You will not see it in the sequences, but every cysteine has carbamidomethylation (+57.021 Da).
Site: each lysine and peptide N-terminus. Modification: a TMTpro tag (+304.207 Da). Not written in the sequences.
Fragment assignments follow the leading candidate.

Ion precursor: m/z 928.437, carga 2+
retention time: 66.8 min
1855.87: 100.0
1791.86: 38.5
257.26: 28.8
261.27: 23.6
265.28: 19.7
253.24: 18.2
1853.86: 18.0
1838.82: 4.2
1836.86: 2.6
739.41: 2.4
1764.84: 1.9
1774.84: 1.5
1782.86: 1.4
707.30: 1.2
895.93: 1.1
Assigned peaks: 739.41 = y3, 1855.87 = precursor
Best candidate: CDM(+15.99)DQFQCK - tentative, 60%; alternatively something unlisted - tentative, 40%

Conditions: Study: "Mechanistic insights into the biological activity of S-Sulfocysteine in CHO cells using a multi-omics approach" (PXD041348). The material is from Cricetulus griseus. Sample details: run type: fraction series; strain: CHO-K1 GS; material: cells; extract: tryptic peptides, high pH reversed-phase fraction; fraction: fraction 2. Protein digestion was performed with trypsin. Instrument = timsTOF Pro.